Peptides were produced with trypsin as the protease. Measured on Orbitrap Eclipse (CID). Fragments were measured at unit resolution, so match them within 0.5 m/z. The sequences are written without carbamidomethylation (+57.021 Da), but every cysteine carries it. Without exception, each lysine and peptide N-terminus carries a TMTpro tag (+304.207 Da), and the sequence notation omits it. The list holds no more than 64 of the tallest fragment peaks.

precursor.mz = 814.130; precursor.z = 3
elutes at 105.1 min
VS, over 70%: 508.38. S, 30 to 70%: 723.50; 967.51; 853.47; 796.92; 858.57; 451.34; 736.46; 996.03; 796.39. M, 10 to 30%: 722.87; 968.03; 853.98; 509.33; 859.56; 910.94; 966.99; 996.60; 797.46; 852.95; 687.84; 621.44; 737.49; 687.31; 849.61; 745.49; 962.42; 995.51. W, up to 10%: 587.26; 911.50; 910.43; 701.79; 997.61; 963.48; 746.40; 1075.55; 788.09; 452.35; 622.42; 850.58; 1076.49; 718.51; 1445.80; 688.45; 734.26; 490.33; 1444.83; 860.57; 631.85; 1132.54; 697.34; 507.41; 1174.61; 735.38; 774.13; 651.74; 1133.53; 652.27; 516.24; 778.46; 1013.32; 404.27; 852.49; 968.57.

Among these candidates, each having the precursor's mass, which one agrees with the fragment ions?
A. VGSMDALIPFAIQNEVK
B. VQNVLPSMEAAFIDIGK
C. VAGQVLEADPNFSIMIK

The answer is B, VQNVLPSMEAAFIDIGK.

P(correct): 0.99
Assignments: 404.27 [b1+] | 451.34 [y1+] | 452.35 [y1+ iso1] | 490.33 [y2-H2O+] | 508.38 [y2+] | 509.33 [y2+ iso1] | 587.26 [b8++] | 621.44 [y3+] | 622.42 [y3+ iso1] | 687.84 [b10++] | 718.51 [y4-H2O+] | 722.87 [b11++] | 736.46 [y4+] | 737.49 [y4+ iso1] | 745.49 [b4+] | 746.40 [b4+ iso1] | 796.92 [b12++] | 849.61 [y5+] | 850.58 [y5+ iso1] | 852.95 [b13++] | 858.57 [b5+] | 859.56 [b5+ iso1] | 910.94 [b14++] | 967.51 [b15++] | 996.03 [b16++] | 996.60 [y6+] | 997.61 [y6+ iso1] | 1444.83 [b11+]